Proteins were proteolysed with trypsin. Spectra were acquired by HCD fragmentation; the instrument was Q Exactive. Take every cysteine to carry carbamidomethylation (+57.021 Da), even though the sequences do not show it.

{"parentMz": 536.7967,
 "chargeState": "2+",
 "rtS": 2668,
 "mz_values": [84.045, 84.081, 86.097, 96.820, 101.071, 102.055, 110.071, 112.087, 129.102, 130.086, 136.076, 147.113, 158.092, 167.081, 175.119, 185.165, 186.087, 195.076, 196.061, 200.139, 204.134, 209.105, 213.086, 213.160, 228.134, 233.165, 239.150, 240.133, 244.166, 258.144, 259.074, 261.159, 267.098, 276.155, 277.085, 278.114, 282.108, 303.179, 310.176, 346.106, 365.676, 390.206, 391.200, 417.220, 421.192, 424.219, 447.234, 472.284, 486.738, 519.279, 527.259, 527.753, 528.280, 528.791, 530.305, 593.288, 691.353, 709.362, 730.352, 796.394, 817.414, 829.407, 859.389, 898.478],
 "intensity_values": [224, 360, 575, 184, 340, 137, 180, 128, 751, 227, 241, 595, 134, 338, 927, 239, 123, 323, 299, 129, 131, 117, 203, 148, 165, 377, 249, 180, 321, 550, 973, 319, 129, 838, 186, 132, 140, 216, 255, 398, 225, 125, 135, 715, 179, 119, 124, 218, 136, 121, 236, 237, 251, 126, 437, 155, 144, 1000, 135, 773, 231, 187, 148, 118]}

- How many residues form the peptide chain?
  9 amino acid residues.

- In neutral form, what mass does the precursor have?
  From (m/z − 1.00728) × 2 we get 1071.579 Da.

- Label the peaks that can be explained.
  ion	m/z
immonium E-H2O	84.045
immonium L/I	86.097
immonium Q	101.071
immonium E	102.055
immonium R-NH3	112.087
y1-NH3	158.092
y1	175.119
b2-NH3	239.150
y2	303.179
y3	390.206
y4	447.234
precursor-NH3 2+	528.280
y7	817.414
b8	898.478

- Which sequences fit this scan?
  VREQLGSQR
Match confidence: 0.99

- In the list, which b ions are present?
  b8.